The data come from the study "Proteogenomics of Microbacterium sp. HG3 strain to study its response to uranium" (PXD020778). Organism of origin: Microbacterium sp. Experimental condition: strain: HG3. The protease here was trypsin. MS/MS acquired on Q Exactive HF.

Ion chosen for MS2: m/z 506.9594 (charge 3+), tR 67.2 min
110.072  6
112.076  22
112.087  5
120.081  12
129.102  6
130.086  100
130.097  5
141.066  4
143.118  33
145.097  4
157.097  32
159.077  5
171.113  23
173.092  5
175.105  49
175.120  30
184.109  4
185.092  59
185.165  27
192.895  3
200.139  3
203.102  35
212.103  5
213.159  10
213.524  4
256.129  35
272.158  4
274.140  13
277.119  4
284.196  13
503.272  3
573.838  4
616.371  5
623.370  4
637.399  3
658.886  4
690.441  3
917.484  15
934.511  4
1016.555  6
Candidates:
#1 TTAVIVDEFVLRR - very high, 99%
Mods: none
Monoisotopic mass: 1517.8566 Da
Mass error: -0.1 ppm
Share of listed intensity explained: 66%
Backbone bonds with an ion: 6 of 12
Measured neutral mass: 1517.856 Da
Peak assignments: imm(R-NH3) = 112.09 | imm(F) = 120.08 | internal-AV-CO = 143.12 | internal-TA-CO = 145.10 | internal-AV = 171.11 | internal-TA = 173.09 | a2 = 175.11 | y1 = 175.12 | b2-H2O = 185.09 | internal-VI-CO = 185.17 | b2 = 203.10 | internal-VI = 213.16 | b3-H2O = 256.13 | internal-TAV = 272.16 | b3 = 274.14 | internal-EF = 277.12 | internal-AVI = 284.20 | y9(2+) = 573.84 | y10(2+) = 623.37 | y11(2+) = 658.89 | y5 = 690.44 | y7-NH3 = 917.48 | y7 = 934.51 | y8-NH3 = 1016.56